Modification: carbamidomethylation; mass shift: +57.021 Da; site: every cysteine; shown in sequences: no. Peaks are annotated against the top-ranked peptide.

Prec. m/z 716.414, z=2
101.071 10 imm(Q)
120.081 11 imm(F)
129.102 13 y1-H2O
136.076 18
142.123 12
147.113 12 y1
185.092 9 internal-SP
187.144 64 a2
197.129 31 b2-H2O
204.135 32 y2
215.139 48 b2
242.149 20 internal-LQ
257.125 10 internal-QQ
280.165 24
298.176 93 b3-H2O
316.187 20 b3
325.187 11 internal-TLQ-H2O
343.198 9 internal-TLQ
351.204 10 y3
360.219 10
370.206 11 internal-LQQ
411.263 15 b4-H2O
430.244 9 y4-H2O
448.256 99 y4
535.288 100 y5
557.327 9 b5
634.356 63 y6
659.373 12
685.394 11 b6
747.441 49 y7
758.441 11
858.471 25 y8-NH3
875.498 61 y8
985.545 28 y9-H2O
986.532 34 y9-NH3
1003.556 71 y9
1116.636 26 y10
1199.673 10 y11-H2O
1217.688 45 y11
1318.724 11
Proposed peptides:
1) ITTLQQIVSPFGK: secure
Elemental formula: C66H110N16O19
Cleavages seen: 11 of 12
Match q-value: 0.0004
Neutral mass: 1430.813 Da

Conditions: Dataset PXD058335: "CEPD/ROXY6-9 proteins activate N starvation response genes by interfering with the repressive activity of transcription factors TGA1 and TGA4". Origin (species): Arabidopsis thaliana. Sample details: strain: Col-0; material: root; treatment: biotin 150 µM, 1 h; extract: streptavidin pull-down of biotinylated proteins. Proteolytic enzyme: trypsin. Run on Q Exactive HF. Fragment m/z values are singly charged equivalents where a charge could be assigned, and as recorded otherwise.